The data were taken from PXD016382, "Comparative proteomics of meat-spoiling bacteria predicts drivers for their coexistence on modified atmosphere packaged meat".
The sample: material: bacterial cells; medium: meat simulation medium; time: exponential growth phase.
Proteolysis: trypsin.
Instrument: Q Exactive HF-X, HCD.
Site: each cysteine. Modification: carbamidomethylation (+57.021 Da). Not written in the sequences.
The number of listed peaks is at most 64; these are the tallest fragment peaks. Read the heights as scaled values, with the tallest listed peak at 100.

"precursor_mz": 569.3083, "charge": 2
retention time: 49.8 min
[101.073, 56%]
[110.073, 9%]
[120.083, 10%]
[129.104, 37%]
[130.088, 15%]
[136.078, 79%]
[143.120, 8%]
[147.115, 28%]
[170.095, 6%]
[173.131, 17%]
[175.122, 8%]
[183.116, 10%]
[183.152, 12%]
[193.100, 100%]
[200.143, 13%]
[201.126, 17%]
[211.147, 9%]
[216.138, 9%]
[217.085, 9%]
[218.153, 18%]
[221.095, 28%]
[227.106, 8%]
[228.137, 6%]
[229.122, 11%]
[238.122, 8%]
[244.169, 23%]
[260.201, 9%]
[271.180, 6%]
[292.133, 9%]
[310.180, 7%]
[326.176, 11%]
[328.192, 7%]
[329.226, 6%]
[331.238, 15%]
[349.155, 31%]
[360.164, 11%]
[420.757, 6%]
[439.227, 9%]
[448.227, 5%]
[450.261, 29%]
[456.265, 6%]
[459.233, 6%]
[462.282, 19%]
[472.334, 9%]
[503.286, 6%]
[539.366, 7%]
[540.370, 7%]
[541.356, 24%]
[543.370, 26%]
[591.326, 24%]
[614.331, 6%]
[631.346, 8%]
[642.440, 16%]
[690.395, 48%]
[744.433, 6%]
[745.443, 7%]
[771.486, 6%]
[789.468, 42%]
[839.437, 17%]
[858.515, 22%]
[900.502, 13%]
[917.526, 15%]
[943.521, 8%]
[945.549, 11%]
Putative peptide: GYQVVEMLAK, probability 99%
Modified residues: none | Chemical formula: C51H84N12O15S | Error: +10.6 ppm | Explained intensity: 64% | Order not shown by the fragments: G1-Y2
Fragment matches: 147.12 [y1], 218.15 [y2], 331.24 [y3], 462.28 [y4], 591.33 [y5], 690.40 [y6], 789.47 [y7], 917.53 [y8], 221.10 [b2], 349.16 [b3], 448.23 [b4], 129.10 [y1-H2O], 130.09 [y1-NH3], 200.14 [y2-H2O], 201.13 [y2-NH3], 900.50 [y8-NH3], 450.26 [y8-H2O++], 193.10 [a2], 228.14 [QV internal], 229.12 [VE internal], 292.13 [YQ internal], 310.18 [VVE-H2O internal], 328.19 [VVE internal], 360.16 [VEM internal], 459.23 [VVEM internal], 101.07 [immonium Q], 136.08 [immonium Y]
Probably co-isolated: SKLPIYQQIQNEIK/3 at m/z 568.00, with 216.14 [b2], 260.20 [y2], 329.23 [b3], 503.29 [y4], 539.37 [b5], 631.35 [y5], 744.43 [y6]